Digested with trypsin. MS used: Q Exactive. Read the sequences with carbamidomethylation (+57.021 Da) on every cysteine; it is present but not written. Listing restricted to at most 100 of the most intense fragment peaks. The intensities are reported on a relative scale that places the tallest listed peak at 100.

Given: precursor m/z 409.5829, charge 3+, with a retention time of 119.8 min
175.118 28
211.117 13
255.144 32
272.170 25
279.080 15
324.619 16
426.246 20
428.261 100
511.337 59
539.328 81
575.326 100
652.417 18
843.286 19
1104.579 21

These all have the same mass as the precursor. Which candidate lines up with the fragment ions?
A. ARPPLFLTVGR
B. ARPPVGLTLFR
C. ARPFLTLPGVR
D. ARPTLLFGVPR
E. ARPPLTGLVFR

D - ARPTLLFGVPR. Count the b and y ions that match: 1 for A, 1 for B, 2 for C, 7 for D and 1 for E.

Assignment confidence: very high, 99%
Ions assigned: {"175.118": "y(1)", "211.117": "b(2)-NH3", "255.144": "y(2)-NH3", "272.170": "y(2)", "426.246": "b(4)", "428.261": "y(4)", "511.337": "a(5)", "539.328": "b(5)", "575.326": "y(5)", "652.417": "b(6)"}